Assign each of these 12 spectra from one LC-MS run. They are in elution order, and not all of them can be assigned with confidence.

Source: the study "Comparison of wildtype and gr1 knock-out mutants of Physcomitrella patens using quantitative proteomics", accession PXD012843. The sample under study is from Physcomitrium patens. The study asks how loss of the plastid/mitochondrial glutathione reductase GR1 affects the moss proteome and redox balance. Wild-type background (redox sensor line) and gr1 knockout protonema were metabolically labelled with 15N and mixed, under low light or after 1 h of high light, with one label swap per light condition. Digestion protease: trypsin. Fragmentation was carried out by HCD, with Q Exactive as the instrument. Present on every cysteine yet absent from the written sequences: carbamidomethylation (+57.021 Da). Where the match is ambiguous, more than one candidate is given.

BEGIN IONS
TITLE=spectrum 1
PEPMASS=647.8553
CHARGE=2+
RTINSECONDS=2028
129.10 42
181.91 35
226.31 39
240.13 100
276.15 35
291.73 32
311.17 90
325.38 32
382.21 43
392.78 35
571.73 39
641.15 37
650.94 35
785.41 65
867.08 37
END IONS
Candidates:
1. APAAAKPSPVEEK | fairly confident
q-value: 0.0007
Protein: Dihydrolipoamide acetyltransferase component of pyruvate dehydrogenase complex (LOC112290852, A0A2K1JML4)
Species: Physcomitrium patens
Neutral mass: 1293.696 Da
Interpreted peaks: b3 (240.13), b4 (311.17), y7 (785.41), b5 (382.21), y1-18 (129.10), y2 (276.15)

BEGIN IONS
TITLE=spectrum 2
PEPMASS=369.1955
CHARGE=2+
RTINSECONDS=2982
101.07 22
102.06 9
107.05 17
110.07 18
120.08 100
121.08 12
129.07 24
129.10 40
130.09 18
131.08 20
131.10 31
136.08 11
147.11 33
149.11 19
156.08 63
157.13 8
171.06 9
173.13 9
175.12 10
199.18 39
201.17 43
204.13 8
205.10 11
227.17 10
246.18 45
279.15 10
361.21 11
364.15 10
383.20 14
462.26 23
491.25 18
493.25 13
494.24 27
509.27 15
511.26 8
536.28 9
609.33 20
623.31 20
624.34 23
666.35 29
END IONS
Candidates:
1. AGFTDVK | confident
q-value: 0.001
Neutral mass: 736.376 Da
Interpreted peaks: Imm-F (120.08), y2 (246.18), y1-18 (129.10), y1 (147.11), y6 (666.35), b2 (129.07), y4 (462.26), a2 (101.07), y5 (609.33), y1-17 (130.09), y3 (361.21), internal FTD (364.15)

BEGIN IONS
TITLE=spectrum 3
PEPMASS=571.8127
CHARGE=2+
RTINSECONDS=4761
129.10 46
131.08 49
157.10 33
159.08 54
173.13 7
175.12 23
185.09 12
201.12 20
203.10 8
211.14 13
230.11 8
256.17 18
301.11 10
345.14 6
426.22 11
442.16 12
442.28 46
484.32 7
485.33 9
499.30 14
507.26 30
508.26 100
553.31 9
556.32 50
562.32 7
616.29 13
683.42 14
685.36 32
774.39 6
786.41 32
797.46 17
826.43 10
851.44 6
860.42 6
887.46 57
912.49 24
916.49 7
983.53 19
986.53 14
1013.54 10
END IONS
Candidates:
1. GVVTTEGPNLR | confident
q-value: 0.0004
Protein: ACT domain-containing protein (LOC112292706, A0A2K1JCN7)
Species: Physcomitrium patens
Neutral mass: 1141.611 Da
Interpreted peaks: y8 (887.46), y5 (556.32), a2 (129.10), b2 (157.10), y6 (685.36), y7 (786.41), y1 (175.12), b3 (256.17), y4 (499.30), y9 (986.53)

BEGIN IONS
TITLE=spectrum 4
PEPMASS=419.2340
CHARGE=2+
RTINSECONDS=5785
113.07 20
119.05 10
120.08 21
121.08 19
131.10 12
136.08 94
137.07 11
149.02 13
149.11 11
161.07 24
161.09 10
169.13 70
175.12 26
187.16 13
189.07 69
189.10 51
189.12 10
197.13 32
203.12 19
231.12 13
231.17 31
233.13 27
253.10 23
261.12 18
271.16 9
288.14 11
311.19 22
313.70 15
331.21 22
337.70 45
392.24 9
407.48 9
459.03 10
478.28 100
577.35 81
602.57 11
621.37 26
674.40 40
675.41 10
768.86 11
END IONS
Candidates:
1. YPVFVGR | confident
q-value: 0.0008
Protein: Peroxidase (LOC112280888, A0A2K1KPP8)
Species: Physcomitrium patens
Neutral mass: 836.453 Da
Interpreted peaks: y4 (478.28), Imm-Y (136.08), y5 (577.35), internal PV-28 (169.13), y6^2+ (337.70), y6 (674.40), internal PV (197.13), a2 (233.13), y1 (175.12), y3 (331.21), Imm-F (120.08), b2 (261.12)

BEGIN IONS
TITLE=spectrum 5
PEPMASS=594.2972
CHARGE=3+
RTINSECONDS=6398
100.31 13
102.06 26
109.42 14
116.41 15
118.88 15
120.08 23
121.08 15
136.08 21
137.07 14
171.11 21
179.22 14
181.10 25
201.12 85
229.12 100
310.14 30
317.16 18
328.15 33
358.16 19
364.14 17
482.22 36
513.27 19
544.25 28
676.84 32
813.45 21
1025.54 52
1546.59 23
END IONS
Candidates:
1. VEEAPTEPGTIIHMEK | fairly confident
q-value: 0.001
Protein: Remorin C-terminal domain-containing protein (PHYPA_010557, A0A2K1KC75)
Species: Physcomitrium patens
Neutral mass: 1779.870 Da
Interpreted peaks: b2 (229.12), a2 (201.12), y9 (1025.54), internal PTEPG (482.22), internal PTE (328.15), y12^2+ (676.84), internal PTE-18 (310.14), y4 (544.25), Imm-E (102.06), b3 (358.16), y9^2+ (513.27)

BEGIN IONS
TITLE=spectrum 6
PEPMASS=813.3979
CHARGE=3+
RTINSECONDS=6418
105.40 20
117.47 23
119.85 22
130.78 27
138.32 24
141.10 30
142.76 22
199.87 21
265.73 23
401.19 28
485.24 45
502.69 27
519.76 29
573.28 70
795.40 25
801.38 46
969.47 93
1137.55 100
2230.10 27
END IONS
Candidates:
1. KEESVPEVASASSPAPAPMAEEPK | tentative
Neutral mass: 2437.172 Da
Interpreted peaks: y11 (1137.55), b9 (969.47), b5 (573.28), y7 (801.38), y9^2+ (485.24), b10-18^2+ (519.76), y7^2+ (401.19)

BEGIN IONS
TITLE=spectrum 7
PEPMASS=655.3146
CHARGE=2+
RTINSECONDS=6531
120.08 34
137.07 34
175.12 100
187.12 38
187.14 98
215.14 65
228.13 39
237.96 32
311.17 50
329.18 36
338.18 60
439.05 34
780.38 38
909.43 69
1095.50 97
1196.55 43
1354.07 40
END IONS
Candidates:
1. ITDAEELAEYR | confident
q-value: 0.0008
Protein: Uncharacterized protein (LOC112290657, A9RF36)
Species: Physcomitrium patens
Neutral mass: 1308.615 Da
Interpreted peaks: y1 (175.12), a2 (187.14), y9 (1095.50), y7 (909.43), b2 (215.14), y2 (338.18), y10 (1196.55), y6 (780.38)

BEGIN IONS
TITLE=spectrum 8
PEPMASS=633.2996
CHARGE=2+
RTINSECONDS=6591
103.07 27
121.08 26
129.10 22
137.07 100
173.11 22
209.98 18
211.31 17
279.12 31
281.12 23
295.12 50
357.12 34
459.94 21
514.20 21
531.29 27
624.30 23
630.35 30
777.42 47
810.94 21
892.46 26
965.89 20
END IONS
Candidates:
1. QNMDFVEQVR | fairly confident
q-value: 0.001
Neutral mass: 1264.585 Da
Interpreted peaks: y6 (777.42), b3-17 (357.12), y5 (630.35), y4 (531.29), y7 (892.46), p-18^2+ (624.30)

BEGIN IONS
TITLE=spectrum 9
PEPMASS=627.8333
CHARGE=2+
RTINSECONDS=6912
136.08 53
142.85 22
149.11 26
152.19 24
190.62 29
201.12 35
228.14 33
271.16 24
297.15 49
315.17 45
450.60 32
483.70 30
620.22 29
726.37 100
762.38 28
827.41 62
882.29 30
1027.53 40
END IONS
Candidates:
1. INSITPPGNWR | tentative
2. LNSITPPGNWR | tentative
The sequence fits with Ile and with Leu.
Neutral mass: 1253.652 Da
Interpreted peaks for the first candidate: y6 (726.37), y7 (827.41), b3-18 (297.15), b3 (315.17), y9 (1027.53), internal SI (201.12), b2 (228.14)

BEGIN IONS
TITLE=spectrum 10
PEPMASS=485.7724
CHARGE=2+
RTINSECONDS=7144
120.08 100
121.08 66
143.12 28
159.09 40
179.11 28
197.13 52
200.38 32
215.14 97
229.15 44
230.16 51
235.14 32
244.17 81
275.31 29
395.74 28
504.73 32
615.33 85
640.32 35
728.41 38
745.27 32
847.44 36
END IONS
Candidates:
1. ELLGWQPK | fairly confident
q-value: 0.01
Protein: GDP-mannose 4,6-dehydratase (LOC112283572, A0A2K1KFF6)
Species: Physcomitrium patens
Neutral mass: 969.530 Da
Interpreted peaks: a2 (215.14), y5 (615.33), y2 (244.17), Imm-W (159.09), y6 (728.41)

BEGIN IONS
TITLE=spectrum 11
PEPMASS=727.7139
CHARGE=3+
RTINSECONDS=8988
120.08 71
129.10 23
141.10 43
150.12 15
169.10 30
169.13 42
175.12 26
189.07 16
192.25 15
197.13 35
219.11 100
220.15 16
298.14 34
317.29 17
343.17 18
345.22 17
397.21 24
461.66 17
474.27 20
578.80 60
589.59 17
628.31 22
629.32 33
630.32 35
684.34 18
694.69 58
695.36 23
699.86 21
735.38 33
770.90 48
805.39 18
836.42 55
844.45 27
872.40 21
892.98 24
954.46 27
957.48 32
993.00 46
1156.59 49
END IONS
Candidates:
1. VPAEIMAALEPIKDNDEAVR | confident
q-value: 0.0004
Protein: methylenetetrahydrofolate reductase (NADH) (LOC112276809, A9U4S7)
Species: Physcomitrium patens
Neutral mass: 2180.120 Da
Interpreted peaks: y10^2+ (578.80), y19^3+ (694.69), y15^2+ (836.42), y10 (1156.59), y14^2+ (770.90), y18^2+ (993.00), internal PA-28 (141.10), a2 (169.13), b2 (197.13), internal PAE (298.14), y13^2+ (735.38), y17^2+ (957.48), internal PA (169.10), b18^2+ (954.46), y1 (175.12), y16^2+ (892.98), b4 (397.21), y12^2+ (699.86), y4 (474.27), y6-18^2+ (343.17), y3 (345.22)

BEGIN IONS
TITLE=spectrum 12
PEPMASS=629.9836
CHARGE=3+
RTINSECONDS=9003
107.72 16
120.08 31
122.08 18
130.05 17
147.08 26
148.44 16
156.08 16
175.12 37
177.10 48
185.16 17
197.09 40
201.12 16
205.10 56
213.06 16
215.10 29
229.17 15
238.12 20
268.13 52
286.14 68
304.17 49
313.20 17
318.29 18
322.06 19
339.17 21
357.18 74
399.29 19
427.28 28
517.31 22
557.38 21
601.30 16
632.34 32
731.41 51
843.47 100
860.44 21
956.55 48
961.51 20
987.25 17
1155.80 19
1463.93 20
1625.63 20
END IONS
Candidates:
1. [Acetyl]-ATAAVESPASTEVDQLTR | confident
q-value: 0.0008
Protein: UTP--glucose-1-phosphate uridylyltransferase (LOC112290168, A0A2K1L6A2)
Species: Physcomitrium patens
Neutral mass: 1886.929 Da
Interpreted peaks: b4 (357.18), b3 (286.14), b3-18 (268.13), y6 (731.41), b2-18 (197.09), y1 (175.12), y5 (632.34), b2 (215.10), y4 (517.31), y7 (860.44), b4-18 (339.17), y8 (961.51)
Probably mixed in: GFVLGNDGVLLR (2+), giving b2 (205.10), b3 (304.17), y5 (557.38), y8 (843.47), y9 (956.55)